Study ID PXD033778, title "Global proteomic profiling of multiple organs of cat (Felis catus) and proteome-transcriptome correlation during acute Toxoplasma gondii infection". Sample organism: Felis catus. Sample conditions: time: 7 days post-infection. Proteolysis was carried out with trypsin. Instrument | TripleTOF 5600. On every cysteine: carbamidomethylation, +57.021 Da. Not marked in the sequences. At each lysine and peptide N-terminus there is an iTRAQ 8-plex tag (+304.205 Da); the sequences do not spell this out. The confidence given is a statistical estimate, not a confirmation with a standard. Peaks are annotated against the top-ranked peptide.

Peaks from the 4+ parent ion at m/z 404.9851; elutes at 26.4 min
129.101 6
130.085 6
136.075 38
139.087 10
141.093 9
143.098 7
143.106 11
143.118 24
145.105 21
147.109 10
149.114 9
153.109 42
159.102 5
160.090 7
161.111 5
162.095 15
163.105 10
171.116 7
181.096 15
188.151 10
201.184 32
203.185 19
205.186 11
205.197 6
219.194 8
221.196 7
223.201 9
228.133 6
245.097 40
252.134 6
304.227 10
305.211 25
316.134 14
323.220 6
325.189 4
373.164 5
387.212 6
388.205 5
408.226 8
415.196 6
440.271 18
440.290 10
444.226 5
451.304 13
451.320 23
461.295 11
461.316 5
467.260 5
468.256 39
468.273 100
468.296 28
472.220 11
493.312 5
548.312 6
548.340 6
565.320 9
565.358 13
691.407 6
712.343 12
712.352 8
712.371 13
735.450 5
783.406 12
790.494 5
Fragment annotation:
mz,ion
451.320,y1
565.358,y2
468.273,b1
565.320,b2
712.371,b3
783.406,b4
548.340,y2-NH3
440.290,a1
228.133,AVG internal
316.134,PM[Oxidation]A internal
472.220,PM[Oxidation]AVG internal
136.075,immonium Y
305.211,cleaved tag
Proposed sequence: YPM[Oxidation]AVGLNK
Confidence in the match: 99%
Modifications: oxidation on M3
Theoretical neutral mass: 1615.9217 Da
Mass error: -6.4 ppm
Explained intensity: 32%
Protein match: 60S ribosomal protein L36 (A0ABI7ZU12)
Protein positions: 5-13
Precursor neutral mass: 1615.911 Da